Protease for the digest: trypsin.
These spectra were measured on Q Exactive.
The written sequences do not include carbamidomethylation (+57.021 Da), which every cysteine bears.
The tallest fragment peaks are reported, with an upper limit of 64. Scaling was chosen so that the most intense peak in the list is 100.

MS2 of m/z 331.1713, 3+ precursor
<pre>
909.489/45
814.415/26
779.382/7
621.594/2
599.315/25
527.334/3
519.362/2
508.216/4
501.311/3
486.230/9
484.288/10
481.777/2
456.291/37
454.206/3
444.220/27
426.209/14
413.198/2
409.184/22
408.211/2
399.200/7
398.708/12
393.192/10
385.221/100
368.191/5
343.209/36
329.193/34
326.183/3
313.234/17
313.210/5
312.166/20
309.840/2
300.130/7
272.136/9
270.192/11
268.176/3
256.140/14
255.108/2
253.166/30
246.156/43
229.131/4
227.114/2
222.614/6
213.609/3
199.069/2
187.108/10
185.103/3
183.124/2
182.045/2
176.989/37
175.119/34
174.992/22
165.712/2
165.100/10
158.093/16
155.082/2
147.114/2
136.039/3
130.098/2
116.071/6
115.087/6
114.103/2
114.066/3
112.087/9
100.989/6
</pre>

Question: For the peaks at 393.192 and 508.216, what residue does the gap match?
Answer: Gap: 115.024 | Match: aspartate (D) | Residue mass: 115.027

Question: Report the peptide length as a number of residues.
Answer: Residue count: 8.

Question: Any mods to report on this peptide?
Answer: Yes, record oxidation on M6.

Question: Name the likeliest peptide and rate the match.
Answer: IRDVDM(ox)AR
Conf.: very strong

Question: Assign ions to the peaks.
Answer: 112.087 imm. R-NH3, 158.093 y1-NH3, 175.119 y1, 229.131 y2-NH3, 246.156 y2, 253.166 b2-NH3, 270.192 b2, 309.840 parent-CH4SO^3, 329.193 y3-CH4SO, 368.191 b3-NH3, 385.221 b3, 393.192 y3, 444.220 y4-CH4SO, 456.291 a4, 484.288 b4, 486.230 int(RDVD), 508.216 y4, 599.315 b5, 814.415 y7-CH4SO

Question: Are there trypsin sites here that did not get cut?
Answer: 1 missed, following R2.

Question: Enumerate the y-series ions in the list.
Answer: y1, y2, y3 and y4.